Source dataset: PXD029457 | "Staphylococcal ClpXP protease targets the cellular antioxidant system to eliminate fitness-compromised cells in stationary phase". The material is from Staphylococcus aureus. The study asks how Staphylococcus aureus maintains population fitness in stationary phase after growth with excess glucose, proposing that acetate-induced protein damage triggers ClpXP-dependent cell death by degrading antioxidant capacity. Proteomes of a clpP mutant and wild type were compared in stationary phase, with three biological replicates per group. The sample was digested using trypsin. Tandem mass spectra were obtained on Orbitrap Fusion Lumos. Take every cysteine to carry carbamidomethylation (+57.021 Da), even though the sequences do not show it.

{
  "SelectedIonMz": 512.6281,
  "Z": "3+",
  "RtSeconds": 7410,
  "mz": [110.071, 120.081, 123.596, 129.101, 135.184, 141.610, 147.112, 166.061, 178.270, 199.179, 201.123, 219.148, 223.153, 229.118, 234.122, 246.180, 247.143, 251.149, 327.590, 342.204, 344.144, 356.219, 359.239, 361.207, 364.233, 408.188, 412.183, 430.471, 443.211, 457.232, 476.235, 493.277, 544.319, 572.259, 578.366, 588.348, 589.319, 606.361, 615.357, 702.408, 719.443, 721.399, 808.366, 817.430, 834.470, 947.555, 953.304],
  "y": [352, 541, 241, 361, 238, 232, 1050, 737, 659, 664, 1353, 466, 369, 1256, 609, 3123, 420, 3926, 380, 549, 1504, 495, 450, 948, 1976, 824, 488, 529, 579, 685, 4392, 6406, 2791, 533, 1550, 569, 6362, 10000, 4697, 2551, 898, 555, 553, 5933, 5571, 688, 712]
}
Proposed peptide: IHIELLDLLDDVK
Probability: 99%
PTMs: none
Formula: C70H118N16O22
Calculated mass: 1534.8607 Da
Mass error: +1.2 ppm
Share of listed intensity explained: 79%
Cleavages seen: 11 of 12
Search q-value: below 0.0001
Fragment annotation:
147.112,y1
246.180,y2
123.596,y2++
361.207,y3
476.235,y4
589.319,y5
702.408,y6
817.430,y7
251.149,b2
364.233,b3
493.277,b4
247.143,b4++
606.361,b5
719.443,b6
834.470,b7
947.555,b8
129.101,y1-H2O
223.153,a2
578.366,a5
201.123,int(LD-CO)
229.118,int(LD)
342.204,int(LLD)
344.144,int(LDD)
356.219,int(IEL)
443.211,int(LDDV)
457.232,int(DLLD)
110.071,imm. H